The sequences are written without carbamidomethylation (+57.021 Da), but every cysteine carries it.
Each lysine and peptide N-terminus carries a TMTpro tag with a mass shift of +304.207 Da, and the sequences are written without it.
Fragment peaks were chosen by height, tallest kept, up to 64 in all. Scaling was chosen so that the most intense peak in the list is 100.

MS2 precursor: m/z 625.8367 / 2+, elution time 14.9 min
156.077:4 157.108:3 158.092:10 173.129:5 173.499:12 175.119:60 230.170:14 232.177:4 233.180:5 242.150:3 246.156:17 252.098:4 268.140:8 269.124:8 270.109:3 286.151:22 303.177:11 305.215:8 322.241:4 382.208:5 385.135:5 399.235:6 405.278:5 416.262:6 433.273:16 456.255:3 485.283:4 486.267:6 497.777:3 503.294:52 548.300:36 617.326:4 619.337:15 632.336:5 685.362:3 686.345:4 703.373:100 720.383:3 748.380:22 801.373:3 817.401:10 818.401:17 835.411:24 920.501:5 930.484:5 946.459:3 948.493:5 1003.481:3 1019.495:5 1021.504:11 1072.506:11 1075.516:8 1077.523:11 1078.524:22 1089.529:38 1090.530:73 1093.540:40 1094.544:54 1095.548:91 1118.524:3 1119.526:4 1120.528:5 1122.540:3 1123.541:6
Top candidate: QDAESLQR
How sure: firm
Modified residues: only the fixed ones
Molecular formula: C45[13C]7H88N14[15N]2O19
Calculated monoisotopic mass: 1249.6587 Da
Share of listed intensity explained: 49%
Bonds covered: 7 of 7
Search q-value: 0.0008
Marked peaks: 703.373 -> y6, 175.119 -> y1, 503.294 -> y4, 548.300 -> b2, 835.411 -> b5, 748.380 -> b4, 286.151 -> y2-NH3, 818.401 -> y7, 433.273 -> b1, 619.337 -> b3, 303.177 -> y2, 817.401 -> b5-H2O, 158.092 -> y1-NH3, 305.215 -> whole tag, 486.267 -> y4-NH3, 399.235 -> y3-NH3, 416.262 -> y3, 948.493 -> b6, 920.501 -> a6, 632.336 -> y5, 930.484 -> b6-H2O, 405.278 -> a1, 617.326 -> precursor-NH3++, 485.283 -> y4-H2O, 686.345 -> y6-NH3, 720.383 -> a4, 685.362 -> y6-H2O, 157.108 -> y1-H2O, 801.373 -> y7-NH3, 242.150 -> internal LQ

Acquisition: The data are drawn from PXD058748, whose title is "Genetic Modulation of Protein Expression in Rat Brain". The sample is from Rattus norvegicus. Recorded for this sample: material: whole brain. Cleaved with trypsin. Note that the data were acquired on Orbitrap Fusion with HCD fragmentation.